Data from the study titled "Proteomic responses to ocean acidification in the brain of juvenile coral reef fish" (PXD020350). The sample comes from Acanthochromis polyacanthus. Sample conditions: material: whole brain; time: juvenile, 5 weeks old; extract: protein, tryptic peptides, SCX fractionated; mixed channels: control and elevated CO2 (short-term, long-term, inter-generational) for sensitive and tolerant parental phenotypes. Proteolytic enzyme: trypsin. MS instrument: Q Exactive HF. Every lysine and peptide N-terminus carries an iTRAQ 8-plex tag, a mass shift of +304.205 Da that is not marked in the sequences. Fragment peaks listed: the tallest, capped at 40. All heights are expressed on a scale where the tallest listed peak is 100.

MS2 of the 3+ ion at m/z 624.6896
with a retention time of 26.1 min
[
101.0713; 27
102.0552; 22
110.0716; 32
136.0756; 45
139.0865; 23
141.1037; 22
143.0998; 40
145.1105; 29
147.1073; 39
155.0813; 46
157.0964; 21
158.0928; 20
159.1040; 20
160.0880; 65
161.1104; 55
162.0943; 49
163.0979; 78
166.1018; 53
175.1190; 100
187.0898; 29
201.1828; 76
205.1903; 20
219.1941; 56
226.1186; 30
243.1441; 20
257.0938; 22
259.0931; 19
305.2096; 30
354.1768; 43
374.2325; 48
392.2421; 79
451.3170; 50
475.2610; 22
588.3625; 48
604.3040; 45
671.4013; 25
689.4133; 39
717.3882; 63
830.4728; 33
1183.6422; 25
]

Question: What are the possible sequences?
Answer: SPVTPGAQLLEQTAR - 99%

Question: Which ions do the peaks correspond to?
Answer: 175.1190 = y1 +R; 475.2610 = y4 +QTA; 604.3040 = y5 +E; 717.3882 = y6 +L; 830.4728 = y7 +L; 1183.6422 = y11; 392.2421 = b1 +S; 588.3625 = b3 +PV; 689.4133 = b4 +T; 158.0928 = y1-NH3; 671.4013 = b4-H2O; 226.1186 = internal-PGA; 354.1768 = internal-PGAQ; 101.0713 = imm Q; 102.0552 = imm E; 305.2096 = cleaved tag